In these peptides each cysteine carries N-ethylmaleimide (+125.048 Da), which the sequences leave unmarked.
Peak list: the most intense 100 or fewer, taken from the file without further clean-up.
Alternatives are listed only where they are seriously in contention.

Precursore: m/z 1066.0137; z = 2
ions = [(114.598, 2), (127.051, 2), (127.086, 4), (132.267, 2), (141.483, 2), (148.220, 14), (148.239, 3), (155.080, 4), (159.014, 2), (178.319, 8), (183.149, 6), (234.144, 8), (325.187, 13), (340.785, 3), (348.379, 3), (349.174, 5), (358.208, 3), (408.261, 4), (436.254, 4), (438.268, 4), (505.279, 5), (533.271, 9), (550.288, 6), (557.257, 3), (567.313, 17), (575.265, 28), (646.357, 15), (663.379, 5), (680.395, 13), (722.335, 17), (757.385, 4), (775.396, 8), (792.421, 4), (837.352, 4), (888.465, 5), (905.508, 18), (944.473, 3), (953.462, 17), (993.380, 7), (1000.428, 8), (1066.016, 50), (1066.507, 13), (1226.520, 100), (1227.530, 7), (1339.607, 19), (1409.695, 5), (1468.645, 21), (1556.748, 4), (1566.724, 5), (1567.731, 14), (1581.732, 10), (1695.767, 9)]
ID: GPAPLNLEIPEYDFPEDSK
Est. probability: 0.99
Chemical formula: C97H143N21O33; Calculated mass: 2130.0157 Da; Precursor error: -1.3 ppm; Backbone bonds with an ion: 13 of 18; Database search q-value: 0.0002; Precursor neutral mass: 2130.013 Da; Residues whose order the peaks leave open: G1-P2, P4-L5, P10-E11, P15-E16, S18-K19
Fragment matches: 127.086 (a_2), 155.080 (b_2), 234.144 (y_2), 325.187 (int PLN), 349.174 (y_3), 408.261 (a_5), 436.254 (b_5), 438.268 (int PLNL), 533.271 (b_6-NH3), 550.288 (b_6), 557.257 (y_5-H2O), 567.313 (int PLNLE), 575.265 (y_5), 646.357 (b_7-NH3), 663.379 (b_7), 680.395 (int PLNLEI), 722.335 (y_6), 775.396 (b_8-NH3), 792.421 (b_8), 837.352 (y_7), 905.508 (b_9), 953.462 (y_16++), 1000.428 (y_8), 1066.016 (prec++), 1226.520 (y_10), 1227.530 (y_10 iso1), 1339.607 (y_11), 1409.695 (b_13), 1468.645 (y_12), 1556.748 (b_14), 1581.732 (y_13), 1695.767 (y_14)

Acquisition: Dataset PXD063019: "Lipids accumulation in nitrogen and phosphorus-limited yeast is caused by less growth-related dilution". The study's record names Yarrowia lipolytica and Rhodotorula toruloides. Experimental condition: strain: IFO0880; material: cells; method: label-free data-dependent acquisition, Orbitrap Fusion Lumos. Proteolysis: trypsin. Fragment ions were generated by HCD.